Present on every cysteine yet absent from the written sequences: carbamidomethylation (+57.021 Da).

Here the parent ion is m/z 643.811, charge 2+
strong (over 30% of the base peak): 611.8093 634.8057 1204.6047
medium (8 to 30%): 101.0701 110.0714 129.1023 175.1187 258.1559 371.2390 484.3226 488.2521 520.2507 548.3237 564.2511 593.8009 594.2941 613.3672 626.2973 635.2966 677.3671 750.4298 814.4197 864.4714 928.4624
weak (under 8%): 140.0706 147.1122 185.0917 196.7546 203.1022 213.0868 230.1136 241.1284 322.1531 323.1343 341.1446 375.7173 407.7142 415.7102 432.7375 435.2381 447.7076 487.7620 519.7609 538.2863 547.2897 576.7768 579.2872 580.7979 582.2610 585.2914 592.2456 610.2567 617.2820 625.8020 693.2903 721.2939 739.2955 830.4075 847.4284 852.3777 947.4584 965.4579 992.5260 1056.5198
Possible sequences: {"ETQNHELLM(+15.99)R": "secure, 99%"}
PTMs: oxidation on M9
Molecular formula: C52H87N17O19S
Calculated monoisotopic mass: 1285.6085 Da
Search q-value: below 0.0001
Protein match: ethanolamine kinase (SMACR_04292, A0A8S9A210)
Position in protein: 105-114
Neutral mass: 1285.607 Da
Stretches of unproven order: none
Labelled peaks: 175.1187 [y(1)], 322.1531 [y(2)], 435.2381 [y(3)], 548.3237 [y(4)], 677.3671 [y(5)], 814.4197 [y(6)], 407.7142 [y(6)++], 928.4624 [y(7)], 1056.5198 [y(8)], 579.2872 [y(9)++], 610.2567 [b(5)], 739.2955 [b(6)], 852.3777 [b(7)], 965.4579 [b(8)], 258.1559 [y(2)-CH4SO], 371.2390 [y(3)-CH4SO], 484.3226 [y(4)-CH4SO], 613.3672 [y(5)-CH4SO], 375.7173 [y(6)-CH4SO++], 992.5260 [y(8)-CH4SO], 519.7609 [y(8)-H2O++], 520.2507 [y(8)-NH3++], 547.2897 [y(9)-CH4SO++], 213.0868 [b(2)-H2O], 341.1446 [b(3)-H2O], 592.2456 [b(5)-H2O], 721.2939 [b(6)-H2O], 947.4584 [b(8)-H2O], 203.1022 [a(2)], 582.2610 [a(5)], 611.8093 [p-CH4SO++], 634.8057 [p-H2O++], 635.2966 [p-NH3++], 101.0701 [immonium Q], 110.0714 [immonium H]

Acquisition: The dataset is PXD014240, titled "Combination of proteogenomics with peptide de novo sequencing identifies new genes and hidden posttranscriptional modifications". Sample organism: Sordaria macrospora. Recorded for this sample: strain: R19027 (wild type); genotype: wild type; genome: PRJNA391581; material: mycelium; time: 7 days; medium: BMM liquid medium; method: trypsin digestion, pH 8. Digestion enzyme: trypsin.